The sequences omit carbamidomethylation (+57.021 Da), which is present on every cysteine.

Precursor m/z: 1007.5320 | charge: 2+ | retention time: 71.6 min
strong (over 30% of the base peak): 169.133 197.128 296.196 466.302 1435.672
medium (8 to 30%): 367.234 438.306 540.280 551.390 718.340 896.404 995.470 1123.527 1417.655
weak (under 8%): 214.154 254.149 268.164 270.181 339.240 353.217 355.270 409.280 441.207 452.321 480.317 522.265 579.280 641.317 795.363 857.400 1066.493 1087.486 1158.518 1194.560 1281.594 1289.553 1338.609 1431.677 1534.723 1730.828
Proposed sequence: LGIPVVPGSAGAVTSETEAMK (very strong)
Mods: none
Molecular formula: C87H148N22O30S
Theoretical neutral mass: 2013.0452 Da
Share of listed intensity explained: 54%
Cleavages seen: 11 of 20
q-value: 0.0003
Order not fixed by the main ion series: L1-V5, S15-E16, T17-K21
Explained peaks: y5+ (579.28), y7+ (795.36), y8+ (896.40), y9+ (995.47), y10+ (1066.49), y11+ (1123.53), y12+ (1194.56), y13+ (1281.59), y14+ (1338.61), y15+ (1435.67), y15++ (718.34), y16+ (1534.72), b5+ (480.32), y15-H2O+ (1417.66), a5+ (452.32), int(VPG) (254.15), int(GIP) (268.16), int(PVV) (296.20), int(VVPG) (353.22), int(GIPV) (367.23), int(IPVV) (409.28), int(PGSAGA) (441.21)

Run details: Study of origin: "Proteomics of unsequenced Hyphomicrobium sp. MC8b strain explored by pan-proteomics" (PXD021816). Source organism: Hyphomicrobium sp. MC8b. Conditions of this sample: strain: MC8b; material: cells; medium: mineral minimal medium; time: exponential phase; genome: PRJEB40967. Enzyme used for proteolysis: trypsin. The mass spectrometer was Q Exactive HF.